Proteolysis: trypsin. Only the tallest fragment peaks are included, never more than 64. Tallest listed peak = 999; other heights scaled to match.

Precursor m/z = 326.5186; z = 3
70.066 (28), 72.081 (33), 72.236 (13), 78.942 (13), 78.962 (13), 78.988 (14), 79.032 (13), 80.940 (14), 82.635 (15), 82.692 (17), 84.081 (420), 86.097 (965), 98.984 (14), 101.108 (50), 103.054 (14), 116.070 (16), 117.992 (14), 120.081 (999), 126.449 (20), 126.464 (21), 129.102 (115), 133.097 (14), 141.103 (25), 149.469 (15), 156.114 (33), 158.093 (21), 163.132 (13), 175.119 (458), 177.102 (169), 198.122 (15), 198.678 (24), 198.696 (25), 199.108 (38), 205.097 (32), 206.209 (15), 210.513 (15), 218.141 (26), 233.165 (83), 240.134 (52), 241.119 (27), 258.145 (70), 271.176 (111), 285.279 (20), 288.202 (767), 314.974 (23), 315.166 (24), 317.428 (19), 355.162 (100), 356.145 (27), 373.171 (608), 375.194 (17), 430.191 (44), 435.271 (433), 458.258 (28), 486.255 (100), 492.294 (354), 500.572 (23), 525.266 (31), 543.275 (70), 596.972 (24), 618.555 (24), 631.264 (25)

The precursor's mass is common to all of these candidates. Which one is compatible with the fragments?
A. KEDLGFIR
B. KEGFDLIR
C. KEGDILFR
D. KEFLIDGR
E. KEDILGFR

A, sequence KEDLGFIR.

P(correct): 0.99
Matched peaks: 84.081 = K-NH3 immonium, 86.097 = L/I immonium, 101.108 = a1, 120.081 = F immonium, 158.093 = y1-NH3, 175.119 = y1, 177.102 = int. GF-CO, 205.097 = int. GF, 218.141 = y3++, 240.134 = b2-H2O, 241.119 = b2-NH3, 258.145 = b2, 271.176 = y2-NH3, 288.202 = y2, 355.162 = b3-H2O, 356.145 = b3-NH3, 373.171 = b3, 435.271 = y3, 458.258 = a4, 486.255 = b4, 492.294 = y4, 525.266 = b5-H2O, 543.275 = b5